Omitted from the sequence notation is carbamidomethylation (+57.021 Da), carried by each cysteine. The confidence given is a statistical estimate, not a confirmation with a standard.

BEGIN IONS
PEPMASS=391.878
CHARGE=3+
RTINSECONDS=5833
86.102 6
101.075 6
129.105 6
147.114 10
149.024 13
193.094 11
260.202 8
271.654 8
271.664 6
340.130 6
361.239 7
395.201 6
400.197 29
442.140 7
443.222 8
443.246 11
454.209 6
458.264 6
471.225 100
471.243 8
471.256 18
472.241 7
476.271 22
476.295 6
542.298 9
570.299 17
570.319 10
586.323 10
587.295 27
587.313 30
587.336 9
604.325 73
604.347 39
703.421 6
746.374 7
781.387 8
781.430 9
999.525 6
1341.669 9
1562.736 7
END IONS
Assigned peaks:
y1 +K 147.114
y3 +TI 361.239
y4 +D 476.271
y5 +Q 604.325
b3 +DRQ 400.197
b4 +A 471.225
b5 +V 570.299
y4-H2O 458.264
y5-H2O 586.323
y5-NH3 587.295
y8-NH3²⁺ 443.246
b4-NH3 454.209
precursor²⁺ 587.313
Call: DRQAVQDTIK (99%)
Formula: C48H84N16O18 | Observed mass: 1172.612 Da | Cleavage: one end was not made by the enzyme

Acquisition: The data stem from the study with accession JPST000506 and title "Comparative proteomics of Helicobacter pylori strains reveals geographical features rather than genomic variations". Experimental condition: organism: Helicobacter pylori. enzyme=trypsin.